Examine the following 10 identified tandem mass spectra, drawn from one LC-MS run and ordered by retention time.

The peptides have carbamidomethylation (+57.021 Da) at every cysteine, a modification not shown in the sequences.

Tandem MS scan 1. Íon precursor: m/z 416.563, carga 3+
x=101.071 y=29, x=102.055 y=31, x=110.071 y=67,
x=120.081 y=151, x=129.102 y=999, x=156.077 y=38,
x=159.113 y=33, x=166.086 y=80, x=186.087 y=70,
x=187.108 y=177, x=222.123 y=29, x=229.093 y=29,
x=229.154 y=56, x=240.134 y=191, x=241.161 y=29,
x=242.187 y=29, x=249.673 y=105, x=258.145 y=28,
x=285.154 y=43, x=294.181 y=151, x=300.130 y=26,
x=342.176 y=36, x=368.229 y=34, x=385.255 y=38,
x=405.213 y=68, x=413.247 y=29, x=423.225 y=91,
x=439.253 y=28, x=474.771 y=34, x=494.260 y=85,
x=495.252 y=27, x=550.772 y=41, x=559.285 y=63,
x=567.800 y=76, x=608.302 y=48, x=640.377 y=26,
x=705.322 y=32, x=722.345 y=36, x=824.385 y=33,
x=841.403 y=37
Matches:
* IKQGVNNAEKF, 99%
Modifications: none
Explained intensity: 34%
Neutral mass: 1246.667 Da
Marked peaks:
- 166.086: y1
- 294.181: y2
- 423.225: y3
- 494.260: y4
- 608.302: y5
- 722.345: y6
- 567.800: y10^2
- 242.187: b2
- 640.377: b6
- 405.213: y3-18
- 705.322: y6-17
- 559.285: y10-17^2
- 285.154: int(QGV)
- 300.130: int(NNA)
- 413.247: int(KQGV)
- 101.071: immonium Q
- 102.055: immonium E
- 120.081: immonium F

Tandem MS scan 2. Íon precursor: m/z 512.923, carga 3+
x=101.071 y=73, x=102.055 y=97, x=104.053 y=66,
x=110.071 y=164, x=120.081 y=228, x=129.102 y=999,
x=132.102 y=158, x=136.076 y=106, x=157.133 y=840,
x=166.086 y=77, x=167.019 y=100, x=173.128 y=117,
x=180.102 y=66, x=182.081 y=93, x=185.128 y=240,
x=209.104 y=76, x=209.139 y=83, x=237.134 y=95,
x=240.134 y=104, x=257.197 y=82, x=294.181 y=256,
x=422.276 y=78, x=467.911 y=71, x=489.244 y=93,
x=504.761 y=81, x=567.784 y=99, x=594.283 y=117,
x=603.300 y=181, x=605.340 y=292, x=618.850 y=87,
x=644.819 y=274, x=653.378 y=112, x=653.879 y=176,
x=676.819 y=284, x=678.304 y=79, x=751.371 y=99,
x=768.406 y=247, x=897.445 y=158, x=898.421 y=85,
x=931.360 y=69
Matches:
* ALM(+15.99)AHAM(+15.99)EEVKKF, 99%
Modifications: oxidation on M3 and oxidation on M7
Explained intensity: 44%
Neutral mass: 1535.747 Da
Marked peaks:
- 166.086: y1
- 294.181: y2
- 422.276: y3
- 567.784: y9^2
- 603.300: y10^2
- 676.819: y11^2
- 489.244: y12^3
- 185.128: b2
- 644.819: y11-64^2
- 157.133: a2
- 102.055: immonium E
- 104.053: immonium M
- 110.071: immonium H
- 120.081: immonium F

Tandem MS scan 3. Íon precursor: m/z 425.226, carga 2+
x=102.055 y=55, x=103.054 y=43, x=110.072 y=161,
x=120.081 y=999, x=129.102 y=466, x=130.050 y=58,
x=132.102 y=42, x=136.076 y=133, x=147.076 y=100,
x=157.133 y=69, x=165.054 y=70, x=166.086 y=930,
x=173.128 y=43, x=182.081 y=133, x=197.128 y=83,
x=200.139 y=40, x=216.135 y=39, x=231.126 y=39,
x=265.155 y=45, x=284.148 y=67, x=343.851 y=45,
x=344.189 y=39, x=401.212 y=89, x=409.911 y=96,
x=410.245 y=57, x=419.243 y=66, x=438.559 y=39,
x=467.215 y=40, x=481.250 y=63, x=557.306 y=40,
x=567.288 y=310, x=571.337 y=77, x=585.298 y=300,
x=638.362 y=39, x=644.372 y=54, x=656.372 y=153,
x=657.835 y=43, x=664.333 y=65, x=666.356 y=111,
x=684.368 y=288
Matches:
* KASGGPSVF, 99%
Modifications: none
Explained intensity: 61%
Neutral mass: 848.437 Da
Marked peaks:
- 166.086: y1
- 265.155: y2
- 200.139: b2
- 344.189: b4
- 401.212: b5
- 585.298: b7
- 684.368: b8
- 567.288: b7-18
- 284.148: b7-18^2
- 666.356: b8-18
- 557.306: a7
- 656.372: a8
- 120.081: immonium F

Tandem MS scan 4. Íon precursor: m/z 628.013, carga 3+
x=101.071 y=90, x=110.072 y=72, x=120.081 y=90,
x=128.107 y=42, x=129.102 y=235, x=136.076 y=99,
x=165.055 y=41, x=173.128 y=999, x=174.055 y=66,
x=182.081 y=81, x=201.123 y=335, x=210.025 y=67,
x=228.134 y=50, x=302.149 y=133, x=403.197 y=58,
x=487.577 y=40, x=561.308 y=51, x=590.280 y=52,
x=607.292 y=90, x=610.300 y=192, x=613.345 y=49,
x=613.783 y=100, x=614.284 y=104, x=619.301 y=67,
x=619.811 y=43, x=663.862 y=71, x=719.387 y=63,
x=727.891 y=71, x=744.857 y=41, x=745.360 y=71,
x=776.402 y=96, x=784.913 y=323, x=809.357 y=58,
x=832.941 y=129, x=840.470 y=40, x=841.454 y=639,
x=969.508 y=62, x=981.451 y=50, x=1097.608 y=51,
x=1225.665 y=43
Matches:
* TVINQTQKENLRKFY, 99%
Modifications: none
Explained intensity: 67%
Neutral mass: 1881.017 Da
Marked peaks:
- 182.081: y1
- 613.345: y4
- 840.470: y6
- 969.508: y7
- 1097.608: y8
- 1225.665: y9
- 663.862: y10^2
- 727.891: y11^2
- 784.913: y12^2
- 841.454: y13^2
- 561.308: y13^3
- 201.123: b2
- 776.402: y12-17^2
- 832.941: y13-17^2
- 173.128: a2
- 228.134: int(IN)
- 101.071: immonium Q
- 120.081: immonium F
- 136.076: immonium Y

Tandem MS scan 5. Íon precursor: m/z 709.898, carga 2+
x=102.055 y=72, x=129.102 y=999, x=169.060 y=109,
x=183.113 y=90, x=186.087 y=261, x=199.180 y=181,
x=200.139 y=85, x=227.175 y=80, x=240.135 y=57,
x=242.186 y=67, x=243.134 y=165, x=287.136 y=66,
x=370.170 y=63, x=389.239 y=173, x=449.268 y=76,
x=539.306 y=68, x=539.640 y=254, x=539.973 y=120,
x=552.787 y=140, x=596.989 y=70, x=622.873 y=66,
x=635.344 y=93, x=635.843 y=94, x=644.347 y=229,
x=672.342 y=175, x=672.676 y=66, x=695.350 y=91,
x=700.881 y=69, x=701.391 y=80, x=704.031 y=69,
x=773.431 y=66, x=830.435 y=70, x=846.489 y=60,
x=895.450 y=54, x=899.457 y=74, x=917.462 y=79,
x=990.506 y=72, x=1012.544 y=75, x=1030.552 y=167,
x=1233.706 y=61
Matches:
* GQTTGKGSISLKEL, 99%
Modifications: none
Explained intensity: 38%
Neutral mass: 1417.781 Da
Marked peaks:
- 389.239: y3
- 846.489: y8
- 1233.706: y12
- 186.087: b2
- 287.136: b3
- 830.435: b9
- 917.462: b10
- 1030.552: b11
- 644.347: b13^2
- 243.134: y2-18
- 169.060: b2-17
- 370.170: b4-18
- 899.457: b10-18
- 1012.544: b11-18
- 635.344: b13-18^2
- 102.055: immonium E
- 635.843: b13-18^2 M+1

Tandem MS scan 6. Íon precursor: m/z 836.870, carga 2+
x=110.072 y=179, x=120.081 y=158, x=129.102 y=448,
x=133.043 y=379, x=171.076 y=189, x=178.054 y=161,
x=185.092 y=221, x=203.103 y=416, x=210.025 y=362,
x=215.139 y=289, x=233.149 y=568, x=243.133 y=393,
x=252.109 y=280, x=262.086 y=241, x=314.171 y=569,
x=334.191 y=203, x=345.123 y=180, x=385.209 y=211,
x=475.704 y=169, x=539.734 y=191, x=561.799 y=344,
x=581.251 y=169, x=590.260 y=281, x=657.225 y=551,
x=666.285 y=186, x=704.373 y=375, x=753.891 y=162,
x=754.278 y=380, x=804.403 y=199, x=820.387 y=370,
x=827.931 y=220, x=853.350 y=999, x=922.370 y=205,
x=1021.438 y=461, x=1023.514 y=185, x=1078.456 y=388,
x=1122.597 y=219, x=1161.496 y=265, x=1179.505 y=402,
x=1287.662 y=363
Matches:
* VPHDGTMDPAGTCTTL, 90%
Modifications: only the fixed ones
Explained intensity: 42%
Neutral mass: 1671.725 Da
Marked peaks:
- 233.149: y2
- 820.387: y8
- 334.191: b3
- 853.350: b8
- 475.704: b9^2
- 1021.438: b10
- 1078.456: b11
- 539.734: b11^2
- 1179.505: b12
- 590.260: b12^2
- 215.139: y2-18
- 1161.496: b12-18
- 581.251: b12-18^2
- 110.072: immonium H
- 133.043: immonium C(cam)

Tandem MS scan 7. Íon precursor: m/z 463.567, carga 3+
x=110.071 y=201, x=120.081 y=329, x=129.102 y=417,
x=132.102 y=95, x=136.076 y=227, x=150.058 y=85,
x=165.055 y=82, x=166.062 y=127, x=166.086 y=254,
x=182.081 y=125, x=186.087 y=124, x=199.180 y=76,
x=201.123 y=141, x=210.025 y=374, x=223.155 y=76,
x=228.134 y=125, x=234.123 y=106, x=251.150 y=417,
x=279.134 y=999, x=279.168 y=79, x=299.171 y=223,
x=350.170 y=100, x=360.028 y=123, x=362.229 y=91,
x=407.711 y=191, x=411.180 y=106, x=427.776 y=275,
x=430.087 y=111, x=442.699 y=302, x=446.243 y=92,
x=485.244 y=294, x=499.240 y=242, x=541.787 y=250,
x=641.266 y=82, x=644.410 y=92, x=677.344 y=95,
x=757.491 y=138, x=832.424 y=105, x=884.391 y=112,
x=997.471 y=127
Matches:
* LHCTEKDLIPY, 99%
Modifications: only the fixed ones
Explained intensity: 40%
Neutral mass: 1387.679 Da
Marked peaks:
- 182.081: y1
- 279.134: y2
- 251.150: b2
- 411.180: b3
- 641.266: b5
- 884.391: b7
- 442.699: b7^2
- 997.471: b8
- 499.240: b8^2
- 223.155: a2
- 110.071: immonium H
- 136.076: immonium Y

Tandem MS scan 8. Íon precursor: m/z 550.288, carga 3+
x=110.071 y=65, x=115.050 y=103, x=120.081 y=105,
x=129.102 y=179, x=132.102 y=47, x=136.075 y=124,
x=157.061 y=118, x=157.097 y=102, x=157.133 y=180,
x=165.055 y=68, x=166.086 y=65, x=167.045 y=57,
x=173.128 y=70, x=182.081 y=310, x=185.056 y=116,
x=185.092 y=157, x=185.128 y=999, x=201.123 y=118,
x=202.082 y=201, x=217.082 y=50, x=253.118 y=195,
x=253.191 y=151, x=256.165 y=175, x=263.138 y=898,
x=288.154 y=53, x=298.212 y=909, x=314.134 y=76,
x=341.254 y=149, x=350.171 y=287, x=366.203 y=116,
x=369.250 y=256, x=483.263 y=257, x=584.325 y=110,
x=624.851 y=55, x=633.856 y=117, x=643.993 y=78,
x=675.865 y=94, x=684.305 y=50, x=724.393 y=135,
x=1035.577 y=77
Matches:
* SNPSEVEVLREKVY, 90%
Modifications: none
Explained intensity: 30%
Neutral mass: 1647.842 Da
Marked peaks:
- 182.081: y1
- 1035.577: y8
- 675.865: y11^2
- 724.393: y12^2
- 483.263: y12^3
- 202.082: b2
- 263.138: y2-18
- 185.056: b2-17
- 136.075: immonium Y

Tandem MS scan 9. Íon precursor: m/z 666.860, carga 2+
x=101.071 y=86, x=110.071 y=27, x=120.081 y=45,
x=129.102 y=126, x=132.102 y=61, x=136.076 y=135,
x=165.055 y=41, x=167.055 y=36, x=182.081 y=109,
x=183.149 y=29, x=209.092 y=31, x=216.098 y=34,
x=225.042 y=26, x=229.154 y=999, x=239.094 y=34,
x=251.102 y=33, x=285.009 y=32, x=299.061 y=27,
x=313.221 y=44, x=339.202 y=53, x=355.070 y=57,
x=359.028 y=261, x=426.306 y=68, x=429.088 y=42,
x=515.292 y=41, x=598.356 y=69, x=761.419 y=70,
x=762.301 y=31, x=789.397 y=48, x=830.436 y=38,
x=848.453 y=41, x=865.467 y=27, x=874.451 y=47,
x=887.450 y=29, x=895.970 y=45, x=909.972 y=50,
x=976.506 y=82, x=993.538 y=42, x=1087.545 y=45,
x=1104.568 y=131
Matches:
* KAILGDYSQQPL, 99%
Modifications: none
Explained intensity: 61%
Neutral mass: 1331.705 Da
Marked peaks:
- 132.102: y1
- 229.154: y2
- 313.221: b3
- 426.306: b4
- 598.356: b6
- 761.419: b7
- 848.453: b8
- 976.506: b9
- 1104.568: b10
- 339.202: y3-18
- 830.436: b8-18
- 1087.545: b10-17
- 216.098: int(SQ)
- 251.102: int(YS)
- 101.071: immonium Q
- 136.076: immonium Y

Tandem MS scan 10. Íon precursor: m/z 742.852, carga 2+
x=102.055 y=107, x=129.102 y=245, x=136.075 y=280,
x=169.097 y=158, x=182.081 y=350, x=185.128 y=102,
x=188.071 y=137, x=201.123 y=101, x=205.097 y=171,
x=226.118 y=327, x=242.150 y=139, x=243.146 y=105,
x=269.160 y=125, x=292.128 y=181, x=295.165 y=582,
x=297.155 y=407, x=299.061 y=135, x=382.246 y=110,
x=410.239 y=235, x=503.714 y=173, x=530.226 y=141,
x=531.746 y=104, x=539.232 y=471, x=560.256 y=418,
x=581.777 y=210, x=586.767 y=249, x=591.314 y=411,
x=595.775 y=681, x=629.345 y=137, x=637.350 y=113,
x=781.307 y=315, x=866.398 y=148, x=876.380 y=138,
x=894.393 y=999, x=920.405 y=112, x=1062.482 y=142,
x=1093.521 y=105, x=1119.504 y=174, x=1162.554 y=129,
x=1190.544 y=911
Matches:
* SHEGPGSELPAGALY, 90%
Modifications: none
Explained intensity: 73%
Neutral mass: 1483.689 Da
Marked peaks:
- 182.081: y1
- 295.165: y2
- 591.314: y6
- 781.307: b8
- 894.393: b9
- 1062.482: b11
- 531.746: b11^2
- 1119.504: b12
- 560.256: b12^2
- 1190.544: b13
- 595.775: b13^2
- 876.380: b9-18
- 586.767: b13-18^2
- 866.398: a9
- 1162.554: a13
- 169.097: int(PA)
- 185.128: int(AL)
- 226.118: int(PAG)
- 242.150: int(GAL)
- 297.155: int(PAGA)
- 410.239: int(PAGAL)
- 102.055: immonium E
- 136.075: immonium Y

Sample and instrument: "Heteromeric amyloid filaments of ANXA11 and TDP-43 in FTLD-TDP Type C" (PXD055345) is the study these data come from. Organism: Homo sapiens. Protease for the digest: chymotrypsin. Instrument: Q Exactive Plus; fragmentation: HCD.